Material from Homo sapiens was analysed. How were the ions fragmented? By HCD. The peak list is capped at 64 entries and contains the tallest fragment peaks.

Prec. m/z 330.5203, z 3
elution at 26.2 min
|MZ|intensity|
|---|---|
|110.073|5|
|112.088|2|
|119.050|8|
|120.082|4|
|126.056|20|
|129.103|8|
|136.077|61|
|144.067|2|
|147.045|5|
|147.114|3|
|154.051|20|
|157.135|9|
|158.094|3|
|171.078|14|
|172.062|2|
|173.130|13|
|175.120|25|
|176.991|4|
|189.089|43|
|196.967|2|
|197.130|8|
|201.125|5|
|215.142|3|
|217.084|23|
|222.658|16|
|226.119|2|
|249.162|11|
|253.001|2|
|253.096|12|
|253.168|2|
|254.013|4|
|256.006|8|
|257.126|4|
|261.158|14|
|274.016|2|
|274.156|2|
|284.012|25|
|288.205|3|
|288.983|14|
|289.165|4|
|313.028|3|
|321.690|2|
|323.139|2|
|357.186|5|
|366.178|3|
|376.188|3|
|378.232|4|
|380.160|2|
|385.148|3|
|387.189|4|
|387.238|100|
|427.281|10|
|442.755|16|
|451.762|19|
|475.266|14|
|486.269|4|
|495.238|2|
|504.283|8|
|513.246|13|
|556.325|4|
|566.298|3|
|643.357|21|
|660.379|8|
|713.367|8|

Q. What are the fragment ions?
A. {"y1 +R": 175.120, "y3^2 +LR": 222.658, "y5 +SE": 660.379, "y6^2 +I": 387.238, "y7^2 +E": 451.762, "b2 +SE": 217.084, "y1-17": 158.094, "y3-17": 427.281, "y4-17": 556.325, "y5-17": 643.357, "y5-18^2": 321.690, "y6-18^2": 378.232, "y7-18^2": 442.755, "a2": 189.089, "IS-28 internal": 173.130, "IS internal": 201.125, "SELR internal": 486.269, "imm. R-17": 112.088}

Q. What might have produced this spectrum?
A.
- SEISELRR | 85%

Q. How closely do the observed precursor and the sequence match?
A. Against the calculated m/z of 330.5173, the error is +9.0 ppm.

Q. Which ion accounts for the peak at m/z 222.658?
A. m/z 222.658: y3^2, the last 3 residues (LRR), charge 2+.

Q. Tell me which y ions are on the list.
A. y1, y3, y5, y6 and y7.